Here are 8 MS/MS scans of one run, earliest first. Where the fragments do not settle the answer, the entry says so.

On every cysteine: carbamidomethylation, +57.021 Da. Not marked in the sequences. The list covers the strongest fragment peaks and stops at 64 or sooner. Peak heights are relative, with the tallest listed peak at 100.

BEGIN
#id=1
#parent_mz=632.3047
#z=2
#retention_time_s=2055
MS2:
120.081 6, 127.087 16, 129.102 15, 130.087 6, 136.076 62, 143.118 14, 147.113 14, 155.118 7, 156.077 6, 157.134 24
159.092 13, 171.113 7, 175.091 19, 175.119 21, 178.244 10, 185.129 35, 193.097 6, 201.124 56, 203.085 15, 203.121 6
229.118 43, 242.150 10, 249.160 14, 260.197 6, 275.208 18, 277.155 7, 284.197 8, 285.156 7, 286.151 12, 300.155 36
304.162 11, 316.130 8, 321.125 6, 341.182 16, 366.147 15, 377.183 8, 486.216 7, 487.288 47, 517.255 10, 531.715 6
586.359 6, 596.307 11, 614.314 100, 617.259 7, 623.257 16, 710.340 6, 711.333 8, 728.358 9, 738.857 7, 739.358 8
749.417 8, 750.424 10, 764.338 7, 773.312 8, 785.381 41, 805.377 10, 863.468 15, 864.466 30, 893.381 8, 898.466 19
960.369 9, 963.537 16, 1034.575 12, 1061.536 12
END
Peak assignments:
147.113  y1
614.314  y6
728.358  y7
785.381  y8
898.466  y9
1061.536  y10
203.085  b2
366.147  b3
129.102  y1-H2O
130.087  y1-NH3
596.307  y6-H2O
711.333  y7-NH3
175.091  a2
285.156  int. LGN
136.076  imm(Y)
Candidate sequences:
  AMYLGNPPEGSK (confidence 99%)
Modified residues: none
Precursor mass error: -1.3 ppm
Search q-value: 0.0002

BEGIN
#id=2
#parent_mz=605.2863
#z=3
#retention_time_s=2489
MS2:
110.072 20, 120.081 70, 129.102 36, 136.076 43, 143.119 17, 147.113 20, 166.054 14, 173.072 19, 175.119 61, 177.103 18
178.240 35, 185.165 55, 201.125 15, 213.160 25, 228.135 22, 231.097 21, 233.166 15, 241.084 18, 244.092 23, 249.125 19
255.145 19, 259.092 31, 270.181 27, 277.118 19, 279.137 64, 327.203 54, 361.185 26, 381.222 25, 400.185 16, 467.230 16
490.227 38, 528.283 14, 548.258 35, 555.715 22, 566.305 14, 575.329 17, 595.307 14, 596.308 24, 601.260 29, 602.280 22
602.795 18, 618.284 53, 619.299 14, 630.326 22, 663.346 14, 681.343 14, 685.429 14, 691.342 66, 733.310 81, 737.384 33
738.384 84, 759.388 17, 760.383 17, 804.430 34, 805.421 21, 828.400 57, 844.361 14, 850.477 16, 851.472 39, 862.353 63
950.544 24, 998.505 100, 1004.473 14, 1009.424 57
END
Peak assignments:
175.119  y1
361.185  y3
490.227  y4
618.284  y5
733.310  y6
862.353  y7
1009.424  y8
691.342  b6
804.430  b7
601.260  y5-NH3
602.280  y10-H2O++
663.346  a6
270.181  int. GVI
400.185  int. QDGV
120.081  imm(F)
136.076  imm(Y)
Candidate sequences:
  YKQDGVIFEDQEADR with an M+1 precursor (confidence 99%)
Modified residues: none
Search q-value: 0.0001

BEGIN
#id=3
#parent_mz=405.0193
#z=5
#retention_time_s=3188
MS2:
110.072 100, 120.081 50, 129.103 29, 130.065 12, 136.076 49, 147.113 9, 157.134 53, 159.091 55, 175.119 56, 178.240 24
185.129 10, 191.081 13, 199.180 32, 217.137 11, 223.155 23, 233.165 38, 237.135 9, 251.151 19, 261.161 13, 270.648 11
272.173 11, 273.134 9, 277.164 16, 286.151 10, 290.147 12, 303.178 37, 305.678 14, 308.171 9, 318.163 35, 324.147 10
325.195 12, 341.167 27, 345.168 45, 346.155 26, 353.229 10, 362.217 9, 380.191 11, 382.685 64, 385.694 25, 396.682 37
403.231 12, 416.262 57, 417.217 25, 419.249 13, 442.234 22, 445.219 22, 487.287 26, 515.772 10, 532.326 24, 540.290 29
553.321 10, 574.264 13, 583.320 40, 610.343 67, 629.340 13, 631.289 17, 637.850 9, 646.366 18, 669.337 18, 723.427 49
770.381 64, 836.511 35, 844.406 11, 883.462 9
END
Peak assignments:
175.119  y1
303.178  y2
416.262  y3
553.321  y4
277.164  y4++
610.343  y5
305.678  y5++
723.427  y6
362.217  y6++
836.511  y7
487.287  y8++
325.195  y8+++
286.151  y2-NH3
345.168  b3-H2O
346.155  b3-NH3
445.219  b4-NH3
574.264  b5-NH3
631.289  b6-NH3
223.155  int. HL-CO
237.135  int. HV
251.151  int. HL
308.171  int. IGH
324.147  int. WH
110.072  imm(H)
159.091  imm(W)
Candidate sequences:
  QPHVEGVNWHLIGHLQR with an M+1 precursor (confidence 98%)
Modified residues: none
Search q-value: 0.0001
Taxon: Moorella thermoacetica

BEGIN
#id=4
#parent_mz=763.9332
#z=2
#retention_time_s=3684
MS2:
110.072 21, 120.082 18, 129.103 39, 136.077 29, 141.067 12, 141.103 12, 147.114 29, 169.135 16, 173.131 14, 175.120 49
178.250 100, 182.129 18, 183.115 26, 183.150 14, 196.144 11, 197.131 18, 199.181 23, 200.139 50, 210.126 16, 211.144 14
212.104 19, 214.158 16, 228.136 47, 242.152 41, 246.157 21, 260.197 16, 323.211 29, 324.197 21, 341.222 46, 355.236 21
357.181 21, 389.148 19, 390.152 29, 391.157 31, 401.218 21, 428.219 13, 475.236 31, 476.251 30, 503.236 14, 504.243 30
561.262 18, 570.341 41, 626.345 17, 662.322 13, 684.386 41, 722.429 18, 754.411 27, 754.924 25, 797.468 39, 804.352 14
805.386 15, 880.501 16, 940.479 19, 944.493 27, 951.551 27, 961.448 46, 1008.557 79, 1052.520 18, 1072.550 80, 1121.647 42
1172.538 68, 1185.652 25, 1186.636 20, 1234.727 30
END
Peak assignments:
175.120  y1
246.157  y2
570.341  y6
684.386  y7
797.468  y8
1185.652  y12
228.136  b2
341.222  b3
880.501  y9-CH4SO
951.551  y10-CH4SO
1121.647  y12-CH4SO
210.126  b2-H2O
323.211  b3-H2O
324.197  b3-NH3
200.139  a2
754.924  parent-NH3++
242.152  int. LGA
355.236  int. LLGA
Candidate sequences:
  QVLLGAM[Oxidation]INGPAVAR with an M+1 precursor (confidence 99%)
Modified residues: oxidation on M7
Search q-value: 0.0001

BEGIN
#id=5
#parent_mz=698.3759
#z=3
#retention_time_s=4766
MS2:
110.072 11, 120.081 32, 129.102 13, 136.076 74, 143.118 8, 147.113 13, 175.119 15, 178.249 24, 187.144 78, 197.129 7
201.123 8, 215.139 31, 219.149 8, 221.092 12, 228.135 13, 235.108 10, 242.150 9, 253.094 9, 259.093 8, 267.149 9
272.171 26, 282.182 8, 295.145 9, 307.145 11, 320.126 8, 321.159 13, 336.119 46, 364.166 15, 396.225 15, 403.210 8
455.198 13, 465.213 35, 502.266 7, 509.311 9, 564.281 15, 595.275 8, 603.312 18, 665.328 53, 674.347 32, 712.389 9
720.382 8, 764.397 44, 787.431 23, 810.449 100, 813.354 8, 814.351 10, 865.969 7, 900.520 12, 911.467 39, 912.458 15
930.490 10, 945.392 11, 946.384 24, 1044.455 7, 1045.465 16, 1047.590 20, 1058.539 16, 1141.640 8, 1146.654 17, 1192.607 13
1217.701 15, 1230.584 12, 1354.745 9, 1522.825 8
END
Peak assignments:
175.119  y1
272.171  y2
502.266  y4
603.312  y5
674.347  y6
787.431  y7
900.520  y8
1047.590  y9
1146.654  y10
1217.701  y11
1354.745  y12
1522.825  y14
810.449  y15++
215.139  b2
1192.607  b11
865.969  y16-H2O++
930.490  y17-H2O++
197.129  b2-H2O
187.144  a2
259.093  int. EE
403.210  int. PPAH
110.072  imm(H)
120.081  imm(F)
Candidate sequences:
  TLEEPPAHAVFILATTEPR with an M+1 precursor (confidence 99%)
Modified residues: none
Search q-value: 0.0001

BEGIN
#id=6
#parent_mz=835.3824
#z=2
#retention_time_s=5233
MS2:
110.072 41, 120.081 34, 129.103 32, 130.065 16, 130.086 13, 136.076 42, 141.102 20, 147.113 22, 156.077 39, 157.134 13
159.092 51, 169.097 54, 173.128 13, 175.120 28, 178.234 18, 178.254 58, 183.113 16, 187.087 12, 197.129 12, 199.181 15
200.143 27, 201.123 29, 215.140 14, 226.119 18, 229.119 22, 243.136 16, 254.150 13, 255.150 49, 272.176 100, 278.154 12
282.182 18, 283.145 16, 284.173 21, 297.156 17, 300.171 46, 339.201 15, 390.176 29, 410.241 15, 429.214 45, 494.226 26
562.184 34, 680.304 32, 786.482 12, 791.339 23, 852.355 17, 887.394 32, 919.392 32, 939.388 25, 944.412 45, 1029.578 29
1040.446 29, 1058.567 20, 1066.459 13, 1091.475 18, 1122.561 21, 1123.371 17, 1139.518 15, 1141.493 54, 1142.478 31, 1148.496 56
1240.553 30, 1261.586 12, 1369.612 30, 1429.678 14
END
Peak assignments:
147.113  y1
278.154  y2
494.226  y4
680.304  y5
852.355  y7
939.388  y8
1040.446  y9
1141.493  y10
1240.553  y11
300.171  b2
429.214  b3
129.103  y1-H2O
130.086  y1-NH3
272.176  a2
159.092  imm(W)
Candidate sequences:
  WLEVTTSGDWSEMK with an M+1 precursor (confidence 99%)
Modified residues: none
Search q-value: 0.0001

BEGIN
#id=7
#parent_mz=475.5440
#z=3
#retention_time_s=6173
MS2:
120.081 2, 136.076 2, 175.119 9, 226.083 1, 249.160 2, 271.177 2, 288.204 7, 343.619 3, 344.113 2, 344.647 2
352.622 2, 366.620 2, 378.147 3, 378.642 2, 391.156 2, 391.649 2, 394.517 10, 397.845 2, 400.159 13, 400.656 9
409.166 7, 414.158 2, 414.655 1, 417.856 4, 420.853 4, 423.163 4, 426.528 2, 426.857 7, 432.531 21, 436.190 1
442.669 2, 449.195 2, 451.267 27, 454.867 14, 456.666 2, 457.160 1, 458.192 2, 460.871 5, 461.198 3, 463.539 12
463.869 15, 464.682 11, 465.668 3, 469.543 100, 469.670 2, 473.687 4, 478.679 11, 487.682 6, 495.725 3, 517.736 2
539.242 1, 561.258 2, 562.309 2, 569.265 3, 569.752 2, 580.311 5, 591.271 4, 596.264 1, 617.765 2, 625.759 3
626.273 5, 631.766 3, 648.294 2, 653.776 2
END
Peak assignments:
175.119  y1
288.204  y2
451.267  y3
517.736  y8++
591.271  y9++
394.517  y9+++
648.294  y10++
432.531  y10+++
271.177  y2-NH3
226.083  b2-H2O
469.543  parent-H2O+++
120.081  imm(F)
136.076  imm(Y)
Candidate sequences:
  ENFMTAIEYLR, carrying a calcium ion in place of two protons (+37.947 Da) at an undetermined site (confidence 90%)

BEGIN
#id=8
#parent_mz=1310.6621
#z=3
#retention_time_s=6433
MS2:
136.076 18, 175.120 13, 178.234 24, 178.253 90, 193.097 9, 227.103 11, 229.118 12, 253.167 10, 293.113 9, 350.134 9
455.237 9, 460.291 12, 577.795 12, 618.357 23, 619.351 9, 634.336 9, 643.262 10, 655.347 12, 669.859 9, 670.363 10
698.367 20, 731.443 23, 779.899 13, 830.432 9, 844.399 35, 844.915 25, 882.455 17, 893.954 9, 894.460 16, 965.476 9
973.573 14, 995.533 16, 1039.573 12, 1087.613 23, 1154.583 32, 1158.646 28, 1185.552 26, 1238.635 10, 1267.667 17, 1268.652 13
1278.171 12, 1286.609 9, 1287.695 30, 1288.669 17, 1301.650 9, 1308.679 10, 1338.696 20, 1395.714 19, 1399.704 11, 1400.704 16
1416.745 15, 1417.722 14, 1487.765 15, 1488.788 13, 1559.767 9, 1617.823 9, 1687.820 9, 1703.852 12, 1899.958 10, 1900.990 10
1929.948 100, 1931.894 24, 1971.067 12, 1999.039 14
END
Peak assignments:
1185.552  y10
1286.609  y11
1399.704  y12
455.237  b4
882.455  b8
995.533  b9
1308.679  b12
136.076  imm(Y)
1400.704  y12 isotope
Candidate sequences:
  IGHFVEAQILEALGVDYIDESEVLTPADEDFHINK with an M+3 precursor (confidence 60%)
  something unlisted (confidence 40%)

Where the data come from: The sample material stems from Moorella thermoacetica ATCC 39073. Conditions of this sample: strain: ATCC 39073. Digestion protease: trypsin. Fragmentation by HCD; spectra measured on Orbitrap Fusion Lumos.